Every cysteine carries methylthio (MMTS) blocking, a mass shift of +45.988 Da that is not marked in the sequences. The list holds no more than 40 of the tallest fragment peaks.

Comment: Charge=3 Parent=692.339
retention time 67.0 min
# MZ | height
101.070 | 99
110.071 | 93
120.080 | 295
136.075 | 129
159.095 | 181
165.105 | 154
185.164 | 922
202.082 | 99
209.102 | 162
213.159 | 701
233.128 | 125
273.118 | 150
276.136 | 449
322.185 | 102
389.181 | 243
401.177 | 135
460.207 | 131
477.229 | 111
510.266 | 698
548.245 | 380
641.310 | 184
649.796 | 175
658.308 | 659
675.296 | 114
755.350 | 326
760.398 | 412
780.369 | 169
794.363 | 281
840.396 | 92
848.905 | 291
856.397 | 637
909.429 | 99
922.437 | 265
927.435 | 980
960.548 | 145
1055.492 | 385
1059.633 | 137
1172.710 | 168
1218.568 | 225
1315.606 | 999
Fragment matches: 510.266 = y4, 641.310 = y5, 755.350 = y6, 856.397 = y7, 927.435 = y8, 1055.492 = y9, 1315.606 = y11, 658.308 = y11²⁺, 794.363 = y14²⁺, 213.159 = b2, 760.398 = b7, 909.429 = y8-H2O, 649.796 = y11-NH3²⁺, 185.164 = a2, 202.082 = int(SN), 273.118 = int(SNA), 276.136 = int(FQ), 389.181 = int(PYQ), 401.177 = int(QSNA), 101.070 = immonium Q, 110.071 = immonium H, 120.080 = immonium F, 136.075 = immonium Y
Candidate: IVFQSNAPYQATNMPHEK [0.99]
Share of listed intensity explained: 76%
Neutral mass: 2073.995 Da
Order taken from the database: I1-V2, F3-Q4, S5-A7, P8-Y9, P15-K18

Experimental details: Protease: trypsin. Instrument used: LTQ Orbitrap Elite.